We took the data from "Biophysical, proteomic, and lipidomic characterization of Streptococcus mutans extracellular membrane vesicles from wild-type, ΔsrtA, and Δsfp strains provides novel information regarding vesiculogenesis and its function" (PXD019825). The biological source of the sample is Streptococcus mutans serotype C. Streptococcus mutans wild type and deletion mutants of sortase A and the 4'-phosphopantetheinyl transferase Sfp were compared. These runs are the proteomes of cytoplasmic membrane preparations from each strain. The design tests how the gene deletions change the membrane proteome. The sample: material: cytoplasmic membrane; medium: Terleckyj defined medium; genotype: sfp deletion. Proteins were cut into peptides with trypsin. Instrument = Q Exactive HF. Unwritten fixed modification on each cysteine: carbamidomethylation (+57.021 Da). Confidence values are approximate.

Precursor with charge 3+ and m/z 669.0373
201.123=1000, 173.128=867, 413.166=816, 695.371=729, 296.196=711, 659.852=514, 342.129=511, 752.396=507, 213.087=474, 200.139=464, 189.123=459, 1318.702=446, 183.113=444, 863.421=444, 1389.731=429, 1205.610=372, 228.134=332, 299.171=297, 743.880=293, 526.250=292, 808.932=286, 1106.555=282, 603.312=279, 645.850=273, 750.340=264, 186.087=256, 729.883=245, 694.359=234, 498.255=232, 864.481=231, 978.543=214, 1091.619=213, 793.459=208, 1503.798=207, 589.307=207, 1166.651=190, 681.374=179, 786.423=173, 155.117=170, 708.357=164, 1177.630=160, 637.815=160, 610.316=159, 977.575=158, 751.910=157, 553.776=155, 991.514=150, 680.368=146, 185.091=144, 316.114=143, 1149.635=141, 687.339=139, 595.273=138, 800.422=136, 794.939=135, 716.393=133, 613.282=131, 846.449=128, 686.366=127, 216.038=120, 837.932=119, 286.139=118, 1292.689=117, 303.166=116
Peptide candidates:
#1 LSLPDEAISHLKDVLANLG	highly likely, 90%
Modifications: none
Calculated monoisotopic mass: 2004.0892 Da
Precursor error: +0.5 ppm
Intensity explained: 36%
Bond coverage: 5 of 18
Neutral mass: 2004.090 Da
Stretches of unproven order: L1-S2, P4-I8, S9-A16, L18-G19
Fragment annotation:
201.123=1000 "b2", 173.128=867 "a2", 413.166=816 "int PDEA", 695.371=729 "?", 296.196=711 "b3-H2O", 659.852=514 "?", 342.129=511 "int PDE", 752.396=507 "?", 213.087=474 "?", 200.139=464 "?", 189.123=459 "y2", 1318.702=446 "?", 183.113=444 "b2-H2O", 863.421=444 "?", 1389.731=429 "?", 1205.610=372 "?", 228.134=332 "?", 299.171=297 "int LAN", 743.880=293 "?", 526.250=292 "int PDEAI", 808.932=286 "?", 1106.555=282 "?", 603.312=279 "?", 645.850=273 "?", 750.340=264 "?", 186.087=256 "?", 729.883=245 "?", 694.359=234 "?", 498.255=232 "?", 864.481=231 "?", 978.543=214 "?", 1091.619=213 "?", 793.459=208 "?", 1503.798=207 "?", 589.307=207 "?", 1166.651=190 "y11", 681.374=179 "?", 786.423=173 "?", 155.117=170 "?", 708.357=164 "b7-H2O", 1177.630=160 "?", 637.815=160 "?", 610.316=159 "?", 977.575=158 "?", 751.910=157 "?", 553.776=155 "?", 991.514=150 "?", 680.368=146 "?", 185.091=144 "?", 316.114=143 "int DEA", 1149.635=141 "?", 687.339=139 "?", 595.273=138 "?", 800.422=136 "?", 794.939=135 "?", 716.393=133 "?", 613.282=131 "int PDEAIS", 846.449=128 "y16 2+", 686.366=127 "?", 216.038=120 "?", 837.932=119 "y16-NH3 2+", 286.139=118 "y3-NH3", 1292.689=117 "?", 303.166=116 "y3"